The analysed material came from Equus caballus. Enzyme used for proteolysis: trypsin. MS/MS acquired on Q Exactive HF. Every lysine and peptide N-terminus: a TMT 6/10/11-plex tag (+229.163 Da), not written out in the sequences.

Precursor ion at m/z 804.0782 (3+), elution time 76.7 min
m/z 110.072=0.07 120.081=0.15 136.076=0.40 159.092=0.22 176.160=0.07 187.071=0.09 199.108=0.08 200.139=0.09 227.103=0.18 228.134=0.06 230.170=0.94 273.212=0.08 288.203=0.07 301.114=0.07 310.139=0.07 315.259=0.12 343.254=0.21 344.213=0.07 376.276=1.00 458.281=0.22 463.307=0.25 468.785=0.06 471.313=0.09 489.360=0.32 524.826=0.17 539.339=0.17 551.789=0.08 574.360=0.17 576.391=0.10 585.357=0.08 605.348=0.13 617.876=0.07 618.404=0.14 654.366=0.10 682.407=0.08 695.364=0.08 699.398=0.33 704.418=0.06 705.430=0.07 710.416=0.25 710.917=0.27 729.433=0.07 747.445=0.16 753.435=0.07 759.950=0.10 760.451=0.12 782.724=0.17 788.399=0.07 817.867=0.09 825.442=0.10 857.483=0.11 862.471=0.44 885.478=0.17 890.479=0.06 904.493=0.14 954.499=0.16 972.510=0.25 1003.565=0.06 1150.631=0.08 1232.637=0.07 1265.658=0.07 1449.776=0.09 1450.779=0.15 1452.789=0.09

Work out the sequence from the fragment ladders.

Given a precursor m/z of 804.0782 and a charge of 3+, the neutral mass equals 2409.213 Da.

y series from the C-terminal end, starting value H2O + H+ (19.018):
y1 376.276: +357.258 = K(+229.16)
y2 489.360: +113.084 = L/I
y3 618.404: +129.044 = E
y4 747.445: +129.041 = E
y5 862.471: +115.026 = D
Interval from the last y ion to the full peptide (MH+): 1547.75 = residues left unassigned

b ions: N-terminus first, starting mass one proton (1.007):
b1 343.254: +342.247 = L/I with the terminal +229.16
b2 471.313: +128.059 = Q
b3 585.357: +114.044 = N
b4 699.398: +114.041 = N
b5 885.478: +186.080 = W
b6 972.510: +87.032 = S

Between the cleavages of b 972.510 and y 862.471, by the precursor mass: 576.25 = residues left unassigned

Putting the steps together: LQNNWS{576.25}DEELK. This is not a full sequence. Any L could be I.

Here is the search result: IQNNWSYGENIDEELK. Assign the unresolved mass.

- YGENI: calculated 576.254, observed 576.25
Total: 2409.222 Da calculated, 2409.213 Da from the precursor.

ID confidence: 99%
Assignments: 136.076 [imm(Y)] | 159.092 [imm(W)] | 187.071 [internal GE] | 200.139 [internal NI-CO] | 228.134 [internal NI] | 230.170 [cleaved tag] | 301.114 [internal GEN] | 315.259 [a1] | 343.254 [b1] | 376.276 [y1] | 471.313 [b2] | 489.360 [y2] | 585.357 [b3] | 618.404 [y3] | 699.398 [b4] | 729.433 [y4-H2O] | 747.445 [y4] | 857.483 [a5] | 862.471 [y5] | 885.478 [b5] | 954.499 [b6-H2O] | 972.510 [b6]
Likely interfering peptide: IDFVGELNDK (2+, m/z 804.45): 458.281 [b2] | 605.348 [b3] | 704.418 [b4] | 890.479 [b6] | 904.493 [y6] | 1003.565 [b7] | 1150.631 [y8] | 1232.637 [b9] | 1265.658 [y9]